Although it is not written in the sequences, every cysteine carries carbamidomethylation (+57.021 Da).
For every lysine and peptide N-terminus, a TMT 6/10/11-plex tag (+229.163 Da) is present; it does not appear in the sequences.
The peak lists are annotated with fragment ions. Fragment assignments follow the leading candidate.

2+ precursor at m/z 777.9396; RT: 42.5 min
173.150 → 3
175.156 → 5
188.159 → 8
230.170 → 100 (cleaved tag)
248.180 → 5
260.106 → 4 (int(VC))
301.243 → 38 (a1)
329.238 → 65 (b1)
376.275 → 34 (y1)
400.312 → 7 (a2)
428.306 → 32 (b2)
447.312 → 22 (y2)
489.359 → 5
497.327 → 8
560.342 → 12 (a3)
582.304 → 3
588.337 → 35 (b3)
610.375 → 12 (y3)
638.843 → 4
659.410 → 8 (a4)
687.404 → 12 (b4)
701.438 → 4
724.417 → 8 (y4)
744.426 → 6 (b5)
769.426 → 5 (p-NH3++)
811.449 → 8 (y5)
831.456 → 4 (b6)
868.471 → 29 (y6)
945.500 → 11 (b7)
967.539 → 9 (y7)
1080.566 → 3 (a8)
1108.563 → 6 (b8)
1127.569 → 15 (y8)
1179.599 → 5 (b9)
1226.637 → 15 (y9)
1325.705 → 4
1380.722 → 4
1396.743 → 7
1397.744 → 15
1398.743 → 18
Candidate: VVCVGSNYAK, 99%
PTMs: only the fixed ones; Formula: C63[13C]8H117N15[15N]2O19S; Monoisotopic mass: 1553.8641 Da; Explained intensity: 85%; Cleavages seen: 9 of 9; Precursor neutral mass: 1553.865 Da

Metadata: Digestion was done with trypsin.